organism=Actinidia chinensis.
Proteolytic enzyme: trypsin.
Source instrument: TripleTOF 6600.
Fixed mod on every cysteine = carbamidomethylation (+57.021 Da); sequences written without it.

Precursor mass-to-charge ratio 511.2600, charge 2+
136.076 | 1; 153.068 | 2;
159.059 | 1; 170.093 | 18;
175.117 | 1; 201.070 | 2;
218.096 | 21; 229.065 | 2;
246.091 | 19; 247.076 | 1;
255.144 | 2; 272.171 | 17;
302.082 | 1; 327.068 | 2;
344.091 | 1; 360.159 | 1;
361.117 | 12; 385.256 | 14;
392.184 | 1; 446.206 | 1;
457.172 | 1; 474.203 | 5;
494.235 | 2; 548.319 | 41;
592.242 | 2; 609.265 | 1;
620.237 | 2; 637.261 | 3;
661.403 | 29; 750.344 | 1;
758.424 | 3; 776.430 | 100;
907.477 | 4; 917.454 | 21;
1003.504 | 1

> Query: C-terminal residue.
Arginine, symbol R.

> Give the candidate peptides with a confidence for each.
NMDLYIPR
Confidence in the match: almost certain

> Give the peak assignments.
| m/z | ion |
|---|---|
| 136.08 | Imm-Y |
| 175.12 | y1 |
| 218.10 | a2 |
| 229.07 | b2-NH3 |
| 246.09 | b2 |
| 247.08 | internal MD |
| 255.14 | y2-NH3 |
| 272.17 | y2 |
| 344.09 | b3-NH3 |
| 360.16 | internal MDL |
| 361.12 | b3 |
| 385.26 | y3 |
| 392.18 | internal DLY |
| 446.21 | a4 |
| 457.17 | b4-NH3 |
| 474.20 | b4 |
| 548.32 | y4 |
| 609.27 | a5 |
| 620.24 | b5-NH3 |
| 637.26 | b5 |
| 661.40 | y5 |
| 750.34 | b6 |
| 758.42 | y6-H2O |
| 776.43 | y6 |
| 907.48 | y7 |

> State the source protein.
40S ribosomal protein S21 (CEY00_Acc25521, A0A2R6PNX9), residues 8 to 15.

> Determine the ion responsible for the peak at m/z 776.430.
m/z 776.430 is due to y6, that is, the last 6 residues (DLYIPR), charge 1+.

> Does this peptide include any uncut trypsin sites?
None.

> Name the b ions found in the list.
b2, b3, b4, b5 and b6.